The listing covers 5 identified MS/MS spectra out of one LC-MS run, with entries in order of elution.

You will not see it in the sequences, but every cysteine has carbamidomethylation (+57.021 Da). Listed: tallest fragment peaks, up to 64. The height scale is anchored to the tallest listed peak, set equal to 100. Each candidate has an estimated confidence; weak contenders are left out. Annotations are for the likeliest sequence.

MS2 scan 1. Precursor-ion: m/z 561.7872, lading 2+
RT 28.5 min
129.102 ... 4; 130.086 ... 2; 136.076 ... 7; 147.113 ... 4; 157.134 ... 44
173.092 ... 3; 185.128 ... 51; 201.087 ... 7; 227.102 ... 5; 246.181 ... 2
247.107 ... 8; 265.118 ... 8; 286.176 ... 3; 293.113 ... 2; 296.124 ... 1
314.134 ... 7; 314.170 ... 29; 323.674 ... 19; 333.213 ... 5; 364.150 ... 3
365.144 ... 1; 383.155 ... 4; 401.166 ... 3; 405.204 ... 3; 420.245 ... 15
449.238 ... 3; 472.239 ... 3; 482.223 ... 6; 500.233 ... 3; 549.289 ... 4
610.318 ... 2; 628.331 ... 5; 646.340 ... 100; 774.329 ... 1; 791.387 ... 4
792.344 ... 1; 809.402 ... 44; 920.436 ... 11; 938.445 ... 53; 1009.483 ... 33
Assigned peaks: 147.113 (y1+ +K), 246.181 (y2+ +V), 333.213 (y3+ +S), 420.245 (y4+ +S), 549.289 (y5+ +E), 646.340 (y6+ +P), 323.674 (y6++), 809.402 (y7+ +Y), 405.204 (y7++), 938.445 (y8+ +E), 1009.483 (y9+ +A), 185.128 (b2+ +LA), 314.170 (b3+ +E), 129.102 (y1-H2O+), 130.086 (y1-NH3+), 628.331 (y6-H2O+), 791.387 (y7-H2O+), 920.436 (y8-H2O+), 157.134 (a2+), 286.176 (a3+), 173.092 (internal AE-CO), 201.087 (internal AE), 227.102 (internal PE), 265.118 (internal EY-CO), 293.113 (internal EY), 296.124 (internal PES-H2O), 314.134 (internal PES), 364.150 (internal AEY), 401.166 (internal PESS), 500.233 (internal PESSV), 136.076 (Imm-Y)
Likeliest peptide: LAEYPESSVK, probability 0.99
Elemental formula: C50H79N11O18
Precursor mass error: -0.5 ppm
Explained intensity: 94%
Residues whose order the peaks leave open: none

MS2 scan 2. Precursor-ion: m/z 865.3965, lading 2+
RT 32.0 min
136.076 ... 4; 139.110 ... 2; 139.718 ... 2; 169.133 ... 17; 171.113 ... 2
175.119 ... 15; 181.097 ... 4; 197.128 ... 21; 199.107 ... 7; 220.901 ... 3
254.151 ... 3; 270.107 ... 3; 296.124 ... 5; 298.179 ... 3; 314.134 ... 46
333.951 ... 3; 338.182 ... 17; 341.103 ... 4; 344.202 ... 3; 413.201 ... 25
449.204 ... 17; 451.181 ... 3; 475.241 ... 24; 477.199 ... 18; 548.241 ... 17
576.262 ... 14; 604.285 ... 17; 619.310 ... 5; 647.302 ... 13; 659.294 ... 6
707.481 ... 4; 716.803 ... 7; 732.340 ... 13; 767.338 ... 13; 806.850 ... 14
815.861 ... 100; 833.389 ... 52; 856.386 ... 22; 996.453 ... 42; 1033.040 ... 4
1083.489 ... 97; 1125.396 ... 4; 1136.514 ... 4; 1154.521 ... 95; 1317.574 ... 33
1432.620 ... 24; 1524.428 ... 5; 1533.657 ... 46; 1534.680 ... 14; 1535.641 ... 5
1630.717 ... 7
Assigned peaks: 175.119 (y1+ +R), 338.182 (y2+ +Y), 475.241 (y3+ +H), 604.285 (y4+ +E), 732.340 (y5+ +Q), 833.389 (y6+ +T), 996.453 (y7+ +Y), 1083.489 (y8+ +S), 1154.521 (y9+ +A), 1317.574 (y10+ +Y), 659.294 (y10++), 1432.620 (y11+ +D), 716.803 (y11++), 1533.657 (y12+ +T), 767.338 (y12++), 1630.717 (y13+ +P), 815.861 (y13++), 197.128 (b2+ +VP), 298.179 (b3+ +T), 413.201 (b4+ +D), 576.262 (b5+ +Y), 647.302 (b6+ +A), 1136.514 (y9-H2O+), 806.850 (y13-H2O++), 169.133 (a2+), 619.310 (a6+), 856.386 (p-H2O++), 171.113 (internal PT-CO), 181.097 (internal PT-H2O), 199.107 (internal PT), 296.124 (internal PTD-H2O), 314.134 (internal PTD), 451.181 (internal TDYA), 477.199 (internal PTDY), 136.076 (Imm-Y)
Likeliest peptide: VPTDYASYTQEHYR, probability 0.99
Elemental formula: C77H108N20O26
Precursor mass error: +2.4 ppm
Explained intensity: 90%
Residues whose order the peaks leave open: none

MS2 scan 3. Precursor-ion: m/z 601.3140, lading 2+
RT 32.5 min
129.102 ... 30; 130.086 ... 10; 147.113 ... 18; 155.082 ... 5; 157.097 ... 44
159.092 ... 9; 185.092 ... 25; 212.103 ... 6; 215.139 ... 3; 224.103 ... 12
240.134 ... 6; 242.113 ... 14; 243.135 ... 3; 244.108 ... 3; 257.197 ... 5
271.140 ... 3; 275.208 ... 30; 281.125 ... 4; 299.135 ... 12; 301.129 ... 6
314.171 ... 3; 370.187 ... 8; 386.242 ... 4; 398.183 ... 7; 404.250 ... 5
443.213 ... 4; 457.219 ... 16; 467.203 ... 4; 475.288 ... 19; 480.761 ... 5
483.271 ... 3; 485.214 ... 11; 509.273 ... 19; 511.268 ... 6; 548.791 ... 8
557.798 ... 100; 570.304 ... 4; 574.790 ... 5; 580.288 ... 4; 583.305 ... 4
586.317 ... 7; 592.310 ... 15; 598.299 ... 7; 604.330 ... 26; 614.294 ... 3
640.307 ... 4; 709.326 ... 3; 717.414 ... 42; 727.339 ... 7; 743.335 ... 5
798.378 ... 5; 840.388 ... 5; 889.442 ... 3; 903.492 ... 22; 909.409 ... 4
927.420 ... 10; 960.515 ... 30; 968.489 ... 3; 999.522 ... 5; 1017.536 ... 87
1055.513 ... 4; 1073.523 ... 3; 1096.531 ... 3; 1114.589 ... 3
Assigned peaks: 147.113 (y1+ +K), 275.208 (y2+ +K), 404.250 (y3+ +E), 475.288 (y4+ +A), 604.330 (y5+ +E), 717.414 (y6+ +L), 903.492 (y7+ +W), 960.515 (y8+ +G), 480.761 (y8++), 1017.536 (y9+ +G), 509.273 (y9++), 1114.589 (y10+ +P), 557.798 (y10++), 185.092 (b2+ +SP), 242.113 (b3+ +G), 299.135 (b4+ +G), 485.214 (b5+ +W), 598.299 (b6+ +L), 727.339 (b7+ +E), 798.378 (b8+ +A), 927.420 (b9+ +E), 1055.513 (b10+ +K), 129.102 (y1-H2O+), 130.086 (y1-NH3+), 257.197 (y2-H2O+), 386.242 (y3-H2O+), 586.317 (y5-H2O+), 999.522 (y9-H2O+), 548.791 (y10-H2O++), 224.103 (b3-H2O+), 281.125 (b4-H2O+), 467.203 (b5-H2O+), 580.288 (b6-H2O+), 709.326 (b7-H2O+), 909.409 (b9-H2O+), 157.097 (a2+), 271.140 (a4+), 457.219 (a5+), 570.304 (a6+), 592.310 (p-H2O++), 155.082 (internal PG), 212.103 (internal PGG), 215.139 (internal LE-CO), 243.135 (internal LE), 244.108 (internal GW), 301.129 (internal GGW), 314.171 (internal LEA), 398.183 (internal PGGW), 443.213 (internal LEAE), 511.268 (internal PGGWL), 640.307 (internal PGGWLE), 159.092 (Imm-W)
Likeliest peptide: SPGGWLEAEKK, probability 0.99
Elemental formula: C54H84N14O17
Precursor mass error: -0.4 ppm
Explained intensity: 94%
Residues whose order the peaks leave open: none

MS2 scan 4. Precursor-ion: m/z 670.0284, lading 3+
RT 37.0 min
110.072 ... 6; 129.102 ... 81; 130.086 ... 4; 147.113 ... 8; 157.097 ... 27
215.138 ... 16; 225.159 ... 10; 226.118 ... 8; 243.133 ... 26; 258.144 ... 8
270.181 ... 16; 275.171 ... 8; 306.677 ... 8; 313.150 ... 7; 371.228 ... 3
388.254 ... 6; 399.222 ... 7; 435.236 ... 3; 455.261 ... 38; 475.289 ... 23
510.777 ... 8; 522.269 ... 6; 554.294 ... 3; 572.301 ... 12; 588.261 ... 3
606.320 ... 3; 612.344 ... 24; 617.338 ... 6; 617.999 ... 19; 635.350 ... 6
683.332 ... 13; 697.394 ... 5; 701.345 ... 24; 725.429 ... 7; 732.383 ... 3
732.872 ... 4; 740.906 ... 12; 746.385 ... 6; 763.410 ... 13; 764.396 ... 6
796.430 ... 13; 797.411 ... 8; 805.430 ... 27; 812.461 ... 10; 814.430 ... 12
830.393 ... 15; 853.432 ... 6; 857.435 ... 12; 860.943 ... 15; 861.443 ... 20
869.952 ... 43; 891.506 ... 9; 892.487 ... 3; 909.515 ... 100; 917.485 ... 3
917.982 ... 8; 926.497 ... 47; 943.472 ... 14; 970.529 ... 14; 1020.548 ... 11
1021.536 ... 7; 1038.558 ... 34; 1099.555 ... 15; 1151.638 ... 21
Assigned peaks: 147.113 (y1+ +K), 275.171 (y2+ +Q), 388.254 (y3+ +L), 475.289 (y4+ +S), 612.344 (y5+ +H), 306.677 (y5++), 725.429 (y6+ +L), 812.461 (y7+ +S), 909.515 (y8+ +P), 455.261 (y8++), 1038.558 (y9+ +E), 1151.638 (y10+ +I), 697.394 (y12++ +NK), 740.906 (y13++ +S), 805.430 (y14++ +E), 869.952 (y15++ +E), 926.497 (y16++ +L), 617.999 (y16+++), 157.097 (b2+ +GV), 270.181 (b3+ +L), 399.222 (b4+ +E), 857.435 (b8+), 970.529 (b9+ +I), 1099.555 (b10+ +E), 130.086 (y1-NH3+), 258.144 (y2-NH3+), 371.228 (y3-NH3+), 891.506 (y8-H2O+), 892.487 (y8-NH3+), 1020.548 (y9-H2O+), 1021.536 (y9-NH3+), 510.777 (y9-H2O++), 796.430 (y14-H2O++), 860.943 (y15-H2O++), 861.443 (y15-NH3++), 917.485 (y16-H2O++), 917.982 (y16-NH3++), 129.102 (a2+), 215.138 (internal LE-CO), 243.133 (internal LE), 435.236 (internal PSLH), 522.269 (internal PSLHS), 635.350 (internal PSLHSL), 110.072 (Imm-H)
Likeliest peptide: GVLEESNKIEPSLHSLQK, probability 0.99
Elemental formula: C87H146N24O30
Precursor mass error: -0.1 ppm
Explained intensity: 81%
Residues whose order the peaks leave open: G1-V2, N7-K8

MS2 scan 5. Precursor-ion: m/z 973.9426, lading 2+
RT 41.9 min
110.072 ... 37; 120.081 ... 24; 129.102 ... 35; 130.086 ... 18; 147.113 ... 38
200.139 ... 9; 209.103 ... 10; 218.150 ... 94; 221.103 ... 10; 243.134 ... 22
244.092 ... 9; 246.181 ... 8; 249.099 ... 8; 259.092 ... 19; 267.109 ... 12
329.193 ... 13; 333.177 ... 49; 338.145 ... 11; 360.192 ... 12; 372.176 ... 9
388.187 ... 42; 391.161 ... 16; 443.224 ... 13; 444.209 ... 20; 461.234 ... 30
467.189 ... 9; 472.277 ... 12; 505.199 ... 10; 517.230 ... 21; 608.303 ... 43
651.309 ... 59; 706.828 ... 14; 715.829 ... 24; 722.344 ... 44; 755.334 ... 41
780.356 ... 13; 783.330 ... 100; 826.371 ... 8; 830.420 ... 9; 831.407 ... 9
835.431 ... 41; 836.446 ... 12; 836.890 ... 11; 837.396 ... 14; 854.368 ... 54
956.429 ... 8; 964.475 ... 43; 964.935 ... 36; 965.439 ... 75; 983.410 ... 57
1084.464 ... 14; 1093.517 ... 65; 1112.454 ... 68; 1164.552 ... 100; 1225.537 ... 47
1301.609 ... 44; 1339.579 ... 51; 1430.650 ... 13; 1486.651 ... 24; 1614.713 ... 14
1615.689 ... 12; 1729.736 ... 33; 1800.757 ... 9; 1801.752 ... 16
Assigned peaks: 147.113 (y1+ +K), 218.150 (y2+ +A), 333.177 (y3+ +D), 461.234 (y4+ +Q), 608.303 (y5+ +F), 722.344 (y6+ +N), 835.431 (y7+ +L), 964.475 (y8+ +E), 1093.517 (y9+ +E), 1164.552 (y10+ +A), 1301.609 (y11+ +H), 651.309 (y11++), 1430.650 (y12+ +E), 715.829 (y12++), 780.356 (y13++ +E), 836.890 (y14++ +L), 388.187 (b3+ +[-17.0265]-QYL), 517.230 (b4+ +E), 783.330 (b6+ +EH), 854.368 (b7+ +A), 983.410 (b8+ +E), 1112.454 (b9+ +E), 1225.537 (b10+ +L), 1339.579 (b11+ +N), 1486.651 (b12+ +F), 1614.713 (b13+ +Q), 1729.736 (b14+ +D), 1800.757 (b15+ +A), 129.102 (y1-H2O+), 130.086 (y1-NH3+), 200.139 (y2-H2O+), 443.224 (y4-H2O+), 444.209 (y4-NH3+), 706.828 (y12-H2O++), 360.192 (a3+), 755.334 (a6+), 826.371 (a7+), 1084.464 (a9+), 964.935 (p-H2O++), 209.103 (internal HA), 243.134 (internal LE), 244.092 (internal QD), 249.099 (internal EH-H2O), 259.092 (internal EE), 267.109 (internal EH), 338.145 (internal EHA), 372.176 (internal LEE), 391.161 (internal FQD), 467.189 (internal EEHA), 110.072 (Imm-H), 120.081 (Imm-F), 837.396 (y14++ M+1), 965.439 (p-H2O++ M+1), 1801.752 (b15+ M+1)
Likeliest peptide: [-17.0265]-QYLEEHAEELNFQDAK, probability 0.99
Elemental formula: C86H123N21O31
Precursor mass error: +0.6 ppm
Explained intensity: 94%
Residues whose order the peaks leave open: Q1-Y2

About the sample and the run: In terms of species, the sample is from Homo sapiens. Peptide fragmentation: HCD.